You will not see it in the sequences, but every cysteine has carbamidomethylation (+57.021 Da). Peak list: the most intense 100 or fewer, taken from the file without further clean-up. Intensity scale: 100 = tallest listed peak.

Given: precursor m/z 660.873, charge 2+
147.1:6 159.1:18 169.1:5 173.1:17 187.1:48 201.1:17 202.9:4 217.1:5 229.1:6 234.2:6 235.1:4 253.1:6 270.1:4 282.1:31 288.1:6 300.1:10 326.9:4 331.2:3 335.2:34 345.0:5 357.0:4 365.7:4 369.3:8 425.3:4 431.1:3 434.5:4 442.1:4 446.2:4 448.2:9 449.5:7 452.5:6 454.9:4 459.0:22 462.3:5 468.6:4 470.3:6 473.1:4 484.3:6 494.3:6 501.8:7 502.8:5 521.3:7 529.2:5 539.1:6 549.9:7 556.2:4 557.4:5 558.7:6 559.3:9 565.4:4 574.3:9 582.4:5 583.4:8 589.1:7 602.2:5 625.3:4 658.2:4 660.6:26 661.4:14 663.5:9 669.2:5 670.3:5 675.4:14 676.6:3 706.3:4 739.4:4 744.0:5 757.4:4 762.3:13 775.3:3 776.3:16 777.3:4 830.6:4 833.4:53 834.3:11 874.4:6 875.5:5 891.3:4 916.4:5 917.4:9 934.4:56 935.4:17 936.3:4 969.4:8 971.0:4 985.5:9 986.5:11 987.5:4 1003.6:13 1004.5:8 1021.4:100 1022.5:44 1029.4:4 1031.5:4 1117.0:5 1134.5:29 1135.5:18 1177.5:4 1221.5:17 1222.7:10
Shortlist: {"VSLSTGTNLITSK": 0.99}
Monoisotopic mass: 1319.7296 Da; Intensity explained: 58%; Backbone bonds with an ion: 10 of 12; From protein: Uncharacterized protein (HMPREF0389_00892, D6GQB7); Residues: 53-65; Protein's organism: Filifactor alocis; Measured neutral mass: 1319.731 Da
Peak labels: 147.1 [y1]; 159.1 [a2]; 187.1 [b2]; 217.1 [y2-NH3]; 282.1 [b3-H2O]; 300.1 [b3]; 335.2 [y3]; 431.1 [y4-NH3]; 448.2 [y4]; 675.4 [y6]; 676.6 [y6 isotope]; 776.3 [y7]; 777.3 [y7 isotope]; 833.4 [y8]; 834.3 [y8 isotope]; 916.4 [y9-H2O]; 917.4 [y9-NH3]; 934.4 [y9]; 935.4 [y9 isotope]; 969.4 [b10-NH3]; 986.5 [b10]; 987.5 [b10 isotope]; 1003.6 [y10-H2O]; 1004.5 [y10-H2O isotope]; 1021.4 [y10]; 1022.5 [y10 isotope]; 1134.5 [y11]; 1135.5 [y11 isotope]; 1221.5 [y12]; 1222.7 [y12 isotope]

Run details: The analysed material came from Filifactor alocis. Sample conditions: material: cells; medium: fastidious anaerobe agar; time: 3 days; extract: tryptic digest (PreOmics iST). Cleavage enzyme: trypsin. Fragmentation: HCD; instrument: Orbitrap Fusion. Expect fragment mass errors of up to 0.5 m/z.